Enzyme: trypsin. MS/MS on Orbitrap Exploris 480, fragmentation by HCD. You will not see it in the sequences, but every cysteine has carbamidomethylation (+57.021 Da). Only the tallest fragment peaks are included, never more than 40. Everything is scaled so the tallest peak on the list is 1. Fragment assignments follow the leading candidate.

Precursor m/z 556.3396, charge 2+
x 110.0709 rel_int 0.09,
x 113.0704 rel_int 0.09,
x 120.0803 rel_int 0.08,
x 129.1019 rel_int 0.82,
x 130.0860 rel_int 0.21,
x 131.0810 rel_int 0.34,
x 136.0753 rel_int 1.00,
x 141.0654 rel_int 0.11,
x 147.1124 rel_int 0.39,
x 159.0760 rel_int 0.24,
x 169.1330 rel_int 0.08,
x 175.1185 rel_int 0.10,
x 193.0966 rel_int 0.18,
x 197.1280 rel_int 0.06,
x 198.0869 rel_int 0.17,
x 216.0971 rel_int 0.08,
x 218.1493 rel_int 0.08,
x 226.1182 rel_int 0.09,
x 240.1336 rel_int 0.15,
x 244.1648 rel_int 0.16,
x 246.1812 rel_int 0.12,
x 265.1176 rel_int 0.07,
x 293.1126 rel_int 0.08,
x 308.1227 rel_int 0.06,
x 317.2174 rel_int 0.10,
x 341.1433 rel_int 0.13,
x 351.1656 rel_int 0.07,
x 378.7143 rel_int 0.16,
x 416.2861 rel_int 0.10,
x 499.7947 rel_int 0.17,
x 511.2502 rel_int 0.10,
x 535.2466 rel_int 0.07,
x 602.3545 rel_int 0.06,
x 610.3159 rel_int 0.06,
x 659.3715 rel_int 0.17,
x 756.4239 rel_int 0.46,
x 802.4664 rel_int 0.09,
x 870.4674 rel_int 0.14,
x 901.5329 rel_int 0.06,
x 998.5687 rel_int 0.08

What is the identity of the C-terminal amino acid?
Lysine (K)

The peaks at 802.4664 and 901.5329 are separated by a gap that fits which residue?
The step is 99.0665; valine (V) has residue mass 99.0684 and matches it.

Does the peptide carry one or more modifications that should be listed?
No.

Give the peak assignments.
129.1019 is y1-H2O, 147.1124 is y1, 130.0860 is y1-NH3, 499.7947 is y9^2, 802.4664 is y7, 218.1493 is y2, 901.5329 is y8

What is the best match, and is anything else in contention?
LPVKEDVIAK
ID confidence: firm
Lower-ranked matches: none in contention
Likely interfering peptide: ASGYYEKNPGADVAVK, 3+, precursor 556.95. Ions: 159.0760 is b2, 216.0971 is b3, 246.1812 is y2, 317.2174 is y3, 416.2861 is y4, 659.3715 is y7, 756.4239 is y8, 870.4674 is y9